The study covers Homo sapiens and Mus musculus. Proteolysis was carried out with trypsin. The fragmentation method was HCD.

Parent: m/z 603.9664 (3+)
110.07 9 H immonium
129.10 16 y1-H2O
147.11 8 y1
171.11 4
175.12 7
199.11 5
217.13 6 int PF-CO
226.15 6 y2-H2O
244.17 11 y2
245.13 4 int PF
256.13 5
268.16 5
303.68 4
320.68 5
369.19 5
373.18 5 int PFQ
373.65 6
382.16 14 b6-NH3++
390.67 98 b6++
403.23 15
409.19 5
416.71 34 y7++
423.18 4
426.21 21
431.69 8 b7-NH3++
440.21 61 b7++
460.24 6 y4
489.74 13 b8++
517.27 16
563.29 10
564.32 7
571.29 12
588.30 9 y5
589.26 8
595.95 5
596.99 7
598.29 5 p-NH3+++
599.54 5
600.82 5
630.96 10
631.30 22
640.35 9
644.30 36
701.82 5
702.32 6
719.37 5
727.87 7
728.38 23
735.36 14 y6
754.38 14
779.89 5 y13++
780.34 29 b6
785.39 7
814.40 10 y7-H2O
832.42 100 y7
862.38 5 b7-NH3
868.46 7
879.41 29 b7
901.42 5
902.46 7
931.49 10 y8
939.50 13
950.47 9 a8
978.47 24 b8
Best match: NHREQDVVPFQESPK [confident]
Chemical formula: C78H120N24O26
Mass error: -1.8 ppm
Bonds covered: 9 of 14
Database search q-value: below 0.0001
Order not shown by the fragments: N1-H2, R3-D6, E12-S13